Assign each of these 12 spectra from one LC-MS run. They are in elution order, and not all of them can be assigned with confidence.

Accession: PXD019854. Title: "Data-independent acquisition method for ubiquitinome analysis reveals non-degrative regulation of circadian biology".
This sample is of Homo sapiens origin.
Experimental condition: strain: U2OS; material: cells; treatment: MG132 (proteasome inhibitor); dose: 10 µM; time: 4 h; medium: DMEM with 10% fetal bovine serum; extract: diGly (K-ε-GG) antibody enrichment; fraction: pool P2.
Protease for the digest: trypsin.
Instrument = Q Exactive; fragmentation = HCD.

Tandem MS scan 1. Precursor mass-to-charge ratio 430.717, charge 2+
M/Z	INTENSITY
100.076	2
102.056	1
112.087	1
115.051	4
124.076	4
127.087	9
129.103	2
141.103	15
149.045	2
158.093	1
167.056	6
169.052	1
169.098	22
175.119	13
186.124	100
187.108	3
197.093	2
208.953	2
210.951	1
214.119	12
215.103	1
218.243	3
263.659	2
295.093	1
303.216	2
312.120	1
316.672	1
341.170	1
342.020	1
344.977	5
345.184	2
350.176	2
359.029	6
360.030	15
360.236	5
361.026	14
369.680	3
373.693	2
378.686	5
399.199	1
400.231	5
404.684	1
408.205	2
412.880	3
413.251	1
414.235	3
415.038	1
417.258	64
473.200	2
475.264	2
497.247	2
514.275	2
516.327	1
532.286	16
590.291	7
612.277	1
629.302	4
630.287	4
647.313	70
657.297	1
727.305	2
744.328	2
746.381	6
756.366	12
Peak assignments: y4 = 590.291; y5 +G = 647.313; y6 +V = 746.381; y6 2+ = 373.693; b2 +NV = 214.119; b4 +GQ = 399.199; y1-H2O = 129.103; y5-H2O = 629.302; y5-NH3 = 630.287; b2-NH3 = 197.093; a2 = 186.124; immonium E = 102.056
Suggested sequence: NVGQWEK
Confidence: possible, 55%
Runners-up: something unlisted, possible, 45%

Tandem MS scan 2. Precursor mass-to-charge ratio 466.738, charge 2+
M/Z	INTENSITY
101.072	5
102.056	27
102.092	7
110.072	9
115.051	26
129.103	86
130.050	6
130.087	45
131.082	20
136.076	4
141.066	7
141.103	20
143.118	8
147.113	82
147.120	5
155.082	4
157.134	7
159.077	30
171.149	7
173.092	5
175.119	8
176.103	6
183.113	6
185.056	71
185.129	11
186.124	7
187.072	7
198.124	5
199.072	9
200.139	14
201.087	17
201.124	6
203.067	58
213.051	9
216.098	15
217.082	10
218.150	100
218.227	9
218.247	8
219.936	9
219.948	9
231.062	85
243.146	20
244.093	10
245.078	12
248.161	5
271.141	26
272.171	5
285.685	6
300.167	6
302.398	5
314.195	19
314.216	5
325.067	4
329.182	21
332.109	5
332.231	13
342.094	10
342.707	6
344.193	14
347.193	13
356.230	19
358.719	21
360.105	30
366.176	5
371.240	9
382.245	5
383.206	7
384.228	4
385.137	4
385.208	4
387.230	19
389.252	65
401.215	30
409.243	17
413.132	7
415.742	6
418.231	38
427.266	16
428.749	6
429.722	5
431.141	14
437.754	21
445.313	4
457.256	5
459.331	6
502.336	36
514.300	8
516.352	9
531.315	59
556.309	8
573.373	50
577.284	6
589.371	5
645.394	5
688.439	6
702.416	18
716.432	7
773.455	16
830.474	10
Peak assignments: y1 +K = 147.113; y2 +K(gg) = 389.252; y3 +I = 502.336; y4 +A = 573.373; y5 +E = 702.416; b2 +DD = 231.062; b3 +E = 360.105; b4 +A = 431.141; y1-H2O = 129.103; y1-NH3 = 130.087; y2-H2O = 371.240; y5-H2O 2+ = 342.707; b2-H2O = 213.051; b3-H2O = 342.094; b4-H2O = 413.132; a2 = 203.067; a3 = 332.109; internal AIK(gg) = 427.266; internal EAIK(gg) = 556.309; immonium E = 102.056
Suggested sequence: DDEAIK(gg)K
Confidence: likely, 80%
Runners-up: something unlisted, unlikely, 20%

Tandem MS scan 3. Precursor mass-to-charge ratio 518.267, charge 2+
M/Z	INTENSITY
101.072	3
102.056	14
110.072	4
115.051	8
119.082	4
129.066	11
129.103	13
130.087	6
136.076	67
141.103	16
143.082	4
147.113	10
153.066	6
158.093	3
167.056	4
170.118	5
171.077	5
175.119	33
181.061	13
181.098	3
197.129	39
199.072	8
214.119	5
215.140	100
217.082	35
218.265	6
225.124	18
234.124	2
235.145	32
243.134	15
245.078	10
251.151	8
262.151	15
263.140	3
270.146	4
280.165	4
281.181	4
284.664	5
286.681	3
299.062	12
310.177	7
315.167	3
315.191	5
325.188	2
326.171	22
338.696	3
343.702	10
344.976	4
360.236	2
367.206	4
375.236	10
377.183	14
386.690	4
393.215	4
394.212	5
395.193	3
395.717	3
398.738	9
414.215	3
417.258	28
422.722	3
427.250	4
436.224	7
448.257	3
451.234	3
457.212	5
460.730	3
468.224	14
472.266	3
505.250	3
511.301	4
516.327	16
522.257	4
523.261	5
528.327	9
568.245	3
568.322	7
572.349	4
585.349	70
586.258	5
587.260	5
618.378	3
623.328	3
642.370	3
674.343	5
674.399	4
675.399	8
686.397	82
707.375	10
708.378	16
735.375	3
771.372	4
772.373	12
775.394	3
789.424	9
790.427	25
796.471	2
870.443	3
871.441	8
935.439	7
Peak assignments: none
Suggested sequence: not identified

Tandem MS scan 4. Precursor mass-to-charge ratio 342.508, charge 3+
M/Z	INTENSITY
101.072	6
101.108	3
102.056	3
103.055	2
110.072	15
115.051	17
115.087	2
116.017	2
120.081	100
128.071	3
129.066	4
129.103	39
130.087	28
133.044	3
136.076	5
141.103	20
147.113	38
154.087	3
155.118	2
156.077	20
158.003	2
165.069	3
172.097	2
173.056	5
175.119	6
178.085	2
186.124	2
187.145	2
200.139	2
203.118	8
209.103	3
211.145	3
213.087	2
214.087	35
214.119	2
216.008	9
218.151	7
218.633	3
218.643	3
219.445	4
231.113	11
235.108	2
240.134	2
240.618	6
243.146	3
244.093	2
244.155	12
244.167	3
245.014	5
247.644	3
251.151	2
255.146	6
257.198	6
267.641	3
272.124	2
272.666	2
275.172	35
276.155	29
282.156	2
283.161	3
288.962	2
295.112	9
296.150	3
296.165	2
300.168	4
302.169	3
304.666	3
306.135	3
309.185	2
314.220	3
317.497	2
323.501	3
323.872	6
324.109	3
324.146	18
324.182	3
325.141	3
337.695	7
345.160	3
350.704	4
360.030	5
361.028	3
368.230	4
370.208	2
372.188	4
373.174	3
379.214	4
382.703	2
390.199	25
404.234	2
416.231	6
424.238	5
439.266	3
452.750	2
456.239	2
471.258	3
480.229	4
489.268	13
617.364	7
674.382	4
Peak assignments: y1 +K = 147.113; y2 +A = 218.151; y3 +G = 275.172; y4 +D = 390.199; y5 +V = 489.268; b2 +FM(ox) = 295.112; y1-H2O = 129.103; y1-NH3 = 130.087; y2-H2O = 200.139; y4-H2O = 372.188; y4-NH3 = 373.174; y5-H2O = 471.258; b2-CH4SO = 231.113; internal DGA = 244.093; internal VDG = 272.124; immonium K = 101.108; immonium F = 120.081
Suggested sequence: FM(ox)K(gg)VDGAK
Confidence: probable, 95%

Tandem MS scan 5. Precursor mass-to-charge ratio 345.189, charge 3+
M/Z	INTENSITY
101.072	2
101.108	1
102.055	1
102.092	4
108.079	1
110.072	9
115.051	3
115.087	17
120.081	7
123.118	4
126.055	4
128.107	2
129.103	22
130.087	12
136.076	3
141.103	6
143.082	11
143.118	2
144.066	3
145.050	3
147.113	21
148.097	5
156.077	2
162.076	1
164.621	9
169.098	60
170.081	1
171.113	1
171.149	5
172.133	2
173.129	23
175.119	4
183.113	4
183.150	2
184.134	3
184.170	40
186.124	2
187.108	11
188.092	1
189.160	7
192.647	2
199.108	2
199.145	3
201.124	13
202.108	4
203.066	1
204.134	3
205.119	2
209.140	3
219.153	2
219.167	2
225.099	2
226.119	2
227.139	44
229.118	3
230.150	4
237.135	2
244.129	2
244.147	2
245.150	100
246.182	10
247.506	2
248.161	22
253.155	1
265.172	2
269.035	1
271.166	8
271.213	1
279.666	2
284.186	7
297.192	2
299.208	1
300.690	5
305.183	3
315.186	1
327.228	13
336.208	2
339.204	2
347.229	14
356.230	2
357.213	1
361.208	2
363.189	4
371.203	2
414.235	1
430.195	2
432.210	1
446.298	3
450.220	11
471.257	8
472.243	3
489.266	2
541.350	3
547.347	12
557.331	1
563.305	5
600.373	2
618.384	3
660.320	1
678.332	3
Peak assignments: y1 +K = 147.113; y2 +T = 248.161; y3 +D = 363.189; y4 +S = 450.220; y5 +L = 563.305; y6 +D = 678.332; b2 +K(gg)L = 356.230; b3 +D = 471.257; y1-H2O = 129.103; y1-NH3 = 130.087; y2-H2O = 230.150; y4-H2O = 432.210; y6-H2O = 660.320; b2-NH3 = 339.204; immonium K = 101.108
Suggested sequence: K(gg)LDLSDTK
Confidence: probable, 90%

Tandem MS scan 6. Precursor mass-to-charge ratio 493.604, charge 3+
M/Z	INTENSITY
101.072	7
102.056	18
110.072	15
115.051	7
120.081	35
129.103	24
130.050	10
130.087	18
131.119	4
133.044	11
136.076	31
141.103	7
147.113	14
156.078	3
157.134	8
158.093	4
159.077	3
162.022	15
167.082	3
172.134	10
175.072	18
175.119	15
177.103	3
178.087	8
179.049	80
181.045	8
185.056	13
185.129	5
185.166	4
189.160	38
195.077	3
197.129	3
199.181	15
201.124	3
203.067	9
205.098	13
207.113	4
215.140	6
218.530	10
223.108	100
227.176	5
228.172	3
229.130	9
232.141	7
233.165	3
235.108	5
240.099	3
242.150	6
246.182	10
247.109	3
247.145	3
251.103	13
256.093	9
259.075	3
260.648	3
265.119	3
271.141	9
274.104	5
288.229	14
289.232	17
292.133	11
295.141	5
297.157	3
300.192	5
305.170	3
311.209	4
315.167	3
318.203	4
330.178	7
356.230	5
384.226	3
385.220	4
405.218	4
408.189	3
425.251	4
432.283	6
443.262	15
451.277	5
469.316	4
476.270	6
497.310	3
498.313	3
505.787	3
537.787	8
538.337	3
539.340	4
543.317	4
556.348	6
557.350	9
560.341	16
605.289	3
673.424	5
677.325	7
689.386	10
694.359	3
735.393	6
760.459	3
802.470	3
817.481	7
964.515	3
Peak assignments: y1 +K = 147.113; y2 +V = 246.182; y4 +SV = 432.283; y5 +Q = 560.341; y6 +E = 689.386; y7 +L = 802.470; b3 +AK(gg)A = 385.220; b5 +YE = 677.325; y1-H2O = 129.103; y1-NH3 = 130.087; y2-H2O = 228.172; y5-NH3 = 543.317; b2-NH3 = 297.157; immonium Q = 101.072; immonium E = 102.056; immonium Y = 136.076
Suggested sequence: AK(gg)AYELEQSVVK
Confidence: probable, 90%

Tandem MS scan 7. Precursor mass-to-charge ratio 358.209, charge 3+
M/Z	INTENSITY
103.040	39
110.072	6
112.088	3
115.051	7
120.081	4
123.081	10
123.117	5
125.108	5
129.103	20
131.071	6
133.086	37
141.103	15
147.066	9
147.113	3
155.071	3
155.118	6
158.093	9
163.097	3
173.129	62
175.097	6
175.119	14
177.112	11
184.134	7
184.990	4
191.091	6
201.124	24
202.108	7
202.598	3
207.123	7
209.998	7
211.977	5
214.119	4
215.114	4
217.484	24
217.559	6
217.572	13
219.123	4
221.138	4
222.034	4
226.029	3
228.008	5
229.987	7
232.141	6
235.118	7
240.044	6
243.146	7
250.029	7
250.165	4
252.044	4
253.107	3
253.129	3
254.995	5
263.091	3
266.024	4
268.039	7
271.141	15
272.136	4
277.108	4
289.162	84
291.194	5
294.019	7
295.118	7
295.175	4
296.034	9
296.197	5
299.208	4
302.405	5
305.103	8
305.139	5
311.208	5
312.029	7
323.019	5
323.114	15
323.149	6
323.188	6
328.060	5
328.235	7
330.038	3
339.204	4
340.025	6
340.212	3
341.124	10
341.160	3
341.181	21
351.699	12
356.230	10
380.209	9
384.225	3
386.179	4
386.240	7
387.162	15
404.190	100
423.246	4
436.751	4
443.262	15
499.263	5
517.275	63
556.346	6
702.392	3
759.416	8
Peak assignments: none
Suggested sequence: not identified

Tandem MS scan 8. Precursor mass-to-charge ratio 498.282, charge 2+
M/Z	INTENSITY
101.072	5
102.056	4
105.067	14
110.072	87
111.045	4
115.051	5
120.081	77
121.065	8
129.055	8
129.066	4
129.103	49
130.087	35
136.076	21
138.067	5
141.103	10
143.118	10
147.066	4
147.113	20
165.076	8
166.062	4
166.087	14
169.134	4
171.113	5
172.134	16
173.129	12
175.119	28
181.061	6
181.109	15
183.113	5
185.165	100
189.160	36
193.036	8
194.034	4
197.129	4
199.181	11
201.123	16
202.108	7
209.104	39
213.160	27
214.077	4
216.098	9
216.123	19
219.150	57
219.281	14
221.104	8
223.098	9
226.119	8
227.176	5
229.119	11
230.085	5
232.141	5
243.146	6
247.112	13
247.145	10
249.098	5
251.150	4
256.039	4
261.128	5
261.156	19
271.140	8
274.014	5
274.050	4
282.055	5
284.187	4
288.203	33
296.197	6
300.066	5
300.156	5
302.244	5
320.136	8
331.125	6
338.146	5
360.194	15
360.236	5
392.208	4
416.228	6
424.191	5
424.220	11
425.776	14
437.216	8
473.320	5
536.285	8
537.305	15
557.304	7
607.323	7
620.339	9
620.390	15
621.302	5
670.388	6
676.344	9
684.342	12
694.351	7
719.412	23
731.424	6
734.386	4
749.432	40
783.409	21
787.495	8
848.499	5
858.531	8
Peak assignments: y1 +K = 147.113; y2 +N = 261.156; y3 +Y = 424.220; y4 +L = 537.305; y5 +M(ox) = 684.342; y6 +V = 783.409; y6 2+ = 392.208; b2 +VI = 213.160; y1-H2O = 129.103; y1-NH3 = 130.087; y2-H2O = 243.146; y5-CH4SO = 620.339; y6-CH4SO = 719.412; a2 = 185.165; internal IVM(ox) = 360.194; internal M(ox)LY = 424.191; immonium Y = 136.076
Suggested sequence: VIVM(ox)LYNK
Confidence: likely, 80%
Runners-up: something unlisted, unlikely, 20%

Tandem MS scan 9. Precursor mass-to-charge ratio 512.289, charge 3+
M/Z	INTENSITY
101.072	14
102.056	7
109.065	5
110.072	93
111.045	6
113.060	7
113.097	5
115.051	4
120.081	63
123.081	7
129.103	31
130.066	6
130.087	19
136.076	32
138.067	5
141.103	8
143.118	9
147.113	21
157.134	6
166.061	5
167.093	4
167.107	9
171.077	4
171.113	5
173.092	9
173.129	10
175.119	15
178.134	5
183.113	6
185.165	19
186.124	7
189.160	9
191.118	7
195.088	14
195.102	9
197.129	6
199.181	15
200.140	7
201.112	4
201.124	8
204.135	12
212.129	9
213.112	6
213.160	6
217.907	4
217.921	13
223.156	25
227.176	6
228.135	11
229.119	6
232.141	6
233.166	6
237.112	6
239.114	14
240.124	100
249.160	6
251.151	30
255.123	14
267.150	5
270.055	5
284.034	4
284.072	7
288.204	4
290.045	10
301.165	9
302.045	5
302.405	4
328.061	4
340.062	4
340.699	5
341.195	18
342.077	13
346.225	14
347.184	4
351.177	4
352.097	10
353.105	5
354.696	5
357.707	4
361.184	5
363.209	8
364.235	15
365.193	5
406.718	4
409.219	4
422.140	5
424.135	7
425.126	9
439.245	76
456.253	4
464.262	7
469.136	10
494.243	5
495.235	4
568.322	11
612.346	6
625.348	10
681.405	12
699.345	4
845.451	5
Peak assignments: y1 +K = 147.113; y2 +G = 204.135; y3 +H = 341.195; y5 +NI = 568.322; y6 +I = 681.405; b2 +HI = 251.151; b3 +L = 364.235; b5 +FN = 625.348; y1-H2O = 129.103; y1-NH3 = 130.087; y2-H2O = 186.124; b3-H2O = 346.225; b6-H2O 2+ = 354.696; a2 = 223.156; internal NIH = 365.193; immonium Q = 101.072; immonium H = 110.072; immonium F = 120.081
Suggested sequence: HILFNTQINIHGK
Confidence: probable, 95%

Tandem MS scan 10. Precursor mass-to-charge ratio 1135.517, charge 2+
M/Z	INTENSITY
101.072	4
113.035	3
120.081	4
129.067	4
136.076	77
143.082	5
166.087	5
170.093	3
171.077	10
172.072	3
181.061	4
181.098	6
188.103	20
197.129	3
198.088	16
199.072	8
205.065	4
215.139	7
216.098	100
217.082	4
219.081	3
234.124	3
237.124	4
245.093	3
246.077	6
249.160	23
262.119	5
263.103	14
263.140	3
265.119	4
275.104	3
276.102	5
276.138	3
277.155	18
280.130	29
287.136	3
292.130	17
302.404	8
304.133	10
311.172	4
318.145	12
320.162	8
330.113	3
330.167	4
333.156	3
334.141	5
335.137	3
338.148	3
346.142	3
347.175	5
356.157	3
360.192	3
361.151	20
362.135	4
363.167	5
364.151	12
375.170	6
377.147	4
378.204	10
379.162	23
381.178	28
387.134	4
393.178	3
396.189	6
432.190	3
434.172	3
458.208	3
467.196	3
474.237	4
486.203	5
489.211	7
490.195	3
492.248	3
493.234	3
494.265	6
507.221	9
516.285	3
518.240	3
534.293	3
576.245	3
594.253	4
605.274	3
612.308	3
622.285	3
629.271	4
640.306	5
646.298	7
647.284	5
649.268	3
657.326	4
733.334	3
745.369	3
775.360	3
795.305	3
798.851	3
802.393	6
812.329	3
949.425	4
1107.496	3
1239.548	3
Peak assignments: none
Suggested sequence: unassigned

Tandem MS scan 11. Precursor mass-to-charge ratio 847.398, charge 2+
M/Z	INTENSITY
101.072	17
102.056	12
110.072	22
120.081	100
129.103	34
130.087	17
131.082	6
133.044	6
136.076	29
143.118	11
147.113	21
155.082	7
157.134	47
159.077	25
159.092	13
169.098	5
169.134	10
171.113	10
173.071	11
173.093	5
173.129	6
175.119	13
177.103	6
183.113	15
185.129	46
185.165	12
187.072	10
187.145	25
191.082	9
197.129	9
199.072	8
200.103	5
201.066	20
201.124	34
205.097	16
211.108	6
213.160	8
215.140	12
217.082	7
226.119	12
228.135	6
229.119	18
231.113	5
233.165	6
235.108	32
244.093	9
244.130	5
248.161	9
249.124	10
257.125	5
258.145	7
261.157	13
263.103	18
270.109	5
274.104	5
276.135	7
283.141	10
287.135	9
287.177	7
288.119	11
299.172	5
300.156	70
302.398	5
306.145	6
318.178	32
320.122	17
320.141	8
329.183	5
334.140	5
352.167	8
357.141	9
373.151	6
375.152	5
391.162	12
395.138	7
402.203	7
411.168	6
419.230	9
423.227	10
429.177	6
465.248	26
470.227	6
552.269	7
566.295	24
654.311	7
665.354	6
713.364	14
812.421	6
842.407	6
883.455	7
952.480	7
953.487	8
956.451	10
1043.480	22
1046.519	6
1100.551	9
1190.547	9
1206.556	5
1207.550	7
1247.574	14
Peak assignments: y1 +K = 147.113; y2 +N = 261.157; y3 +G = 318.178; y4 +F = 465.248; y5 +T = 566.295; y6 +F = 713.364; y7 +E = 842.407; y8 +N = 956.451; y9 +S = 1043.480; y10 +F = 1190.547; y11 +G = 1247.574; b2 +IA = 185.129; b3 +D = 300.156; y1-H2O = 129.103; y1-NH3 = 130.087; y2-NH3 = 244.130; a2 = 157.134; internal TFG = 306.145; internal DFG = 320.122; internal ADF = 334.140; internal FGF = 352.167; internal NEF-H2O = 373.151; internal NEF = 391.162; immonium E = 102.056; immonium F = 120.081
Suggested sequence: IADFGFSNEFTFGNK
Confidence: confident, 99%

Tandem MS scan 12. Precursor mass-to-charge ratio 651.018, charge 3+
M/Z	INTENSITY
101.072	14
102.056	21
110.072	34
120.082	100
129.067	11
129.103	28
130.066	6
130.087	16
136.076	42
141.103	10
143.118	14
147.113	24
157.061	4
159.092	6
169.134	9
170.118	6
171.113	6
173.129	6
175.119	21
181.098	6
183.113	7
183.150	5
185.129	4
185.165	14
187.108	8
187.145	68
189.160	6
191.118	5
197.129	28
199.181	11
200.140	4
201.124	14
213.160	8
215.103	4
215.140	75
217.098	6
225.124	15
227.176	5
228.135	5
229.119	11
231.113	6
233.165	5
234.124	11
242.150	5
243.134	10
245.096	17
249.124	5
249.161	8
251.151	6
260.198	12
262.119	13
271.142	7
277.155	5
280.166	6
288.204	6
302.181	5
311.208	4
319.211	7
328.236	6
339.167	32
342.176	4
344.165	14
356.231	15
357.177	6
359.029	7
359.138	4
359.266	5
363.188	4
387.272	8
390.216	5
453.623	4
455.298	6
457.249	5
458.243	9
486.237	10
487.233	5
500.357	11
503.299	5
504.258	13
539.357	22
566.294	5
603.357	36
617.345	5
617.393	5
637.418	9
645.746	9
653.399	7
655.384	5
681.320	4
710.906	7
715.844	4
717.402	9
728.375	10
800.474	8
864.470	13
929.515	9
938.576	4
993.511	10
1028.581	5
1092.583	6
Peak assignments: y1 +K = 147.113; y2 +L = 260.198; y3 +V = 359.266; y5 +PM(ox) = 603.357; y5 2+ = 302.181; y6 +N = 717.402; y7 +F = 864.470; y8 +E = 993.511; y9 +V = 1092.583; b2 +EI = 243.134; b3 +N = 357.177; y1-H2O = 129.103; y1-NH3 = 130.087; y5-CH4SO = 539.357; y6-CH4SO = 653.399; y7-CH4SO = 800.474; y8-CH4SO = 929.515; y9-CH4SO = 1028.581; b2-H2O = 225.124; b3-H2O = 339.167; b4-H2O = 486.237; b5-H2O = 728.375; a1 = 102.056; a2 = 215.140; internal PM(ox)V = 344.165; internal NPM(ox) = 359.138; internal K(gg)IV = 455.298; internal PM(ox)VL = 457.249; internal FK(gg)I = 503.299; internal NFK(gg) = 504.258; internal INFK(gg) = 617.345; immonium F = 120.082
Suggested sequence: EINFK(gg)IVEFNPM(ox)VLK
Confidence: confident, 99%